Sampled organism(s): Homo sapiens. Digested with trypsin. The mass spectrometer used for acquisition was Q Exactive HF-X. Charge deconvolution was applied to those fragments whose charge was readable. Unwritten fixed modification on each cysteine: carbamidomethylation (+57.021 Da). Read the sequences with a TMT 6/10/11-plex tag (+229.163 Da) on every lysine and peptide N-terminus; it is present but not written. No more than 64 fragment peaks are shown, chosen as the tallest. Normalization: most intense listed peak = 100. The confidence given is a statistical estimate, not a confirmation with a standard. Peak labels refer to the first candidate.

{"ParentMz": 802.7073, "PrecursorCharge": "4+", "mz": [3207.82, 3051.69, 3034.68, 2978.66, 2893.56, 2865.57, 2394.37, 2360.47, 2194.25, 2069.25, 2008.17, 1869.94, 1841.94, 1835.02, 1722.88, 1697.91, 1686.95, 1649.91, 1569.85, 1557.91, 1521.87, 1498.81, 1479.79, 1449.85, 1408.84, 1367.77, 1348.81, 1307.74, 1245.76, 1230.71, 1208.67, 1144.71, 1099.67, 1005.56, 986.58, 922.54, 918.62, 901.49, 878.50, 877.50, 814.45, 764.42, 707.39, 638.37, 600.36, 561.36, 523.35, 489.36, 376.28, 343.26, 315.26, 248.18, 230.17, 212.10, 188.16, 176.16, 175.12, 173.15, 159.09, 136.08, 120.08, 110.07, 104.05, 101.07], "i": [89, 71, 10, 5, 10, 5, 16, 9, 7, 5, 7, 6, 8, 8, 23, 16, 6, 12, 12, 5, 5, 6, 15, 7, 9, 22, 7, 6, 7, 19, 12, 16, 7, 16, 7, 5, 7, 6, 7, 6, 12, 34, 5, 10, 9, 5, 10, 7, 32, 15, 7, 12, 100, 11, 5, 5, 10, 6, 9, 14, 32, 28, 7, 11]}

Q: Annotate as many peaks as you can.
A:
| m/z | ion |
|---|---|
| 376.28 | y1 |
| 561.36 | y3 |
| 918.62 | y4 |
| 1144.71 | y6 |
| 1245.76 | y7 |
| 1521.87 | y9 |
| 2008.17 | y11 |
| 2194.25 | y12 |
| 2394.37 | y14 |
| 2865.57 | y18 |
| 343.26 | b1 |
| 600.36 | b3 |
| 814.45 | b5 |
| 901.49 | b6 |
| 1557.91 | b9 |
| 1686.95 | b10 |
| 315.26 | a1 |
| 3207.82 | parent |
| 101.07 | imm. Q |
| 120.08 | imm. F |
| 159.09 | imm. W |
| 230.17 | cleaved tag |

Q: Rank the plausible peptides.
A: LQEVDSLWKEFETPEKANK
Posterior probability: 99%

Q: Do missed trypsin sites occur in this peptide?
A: 2 left uncut: after K9 and K16.

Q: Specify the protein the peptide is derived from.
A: Nucleolar protein 58 (NOP58, Q9Y2X3), residues 22 to 40.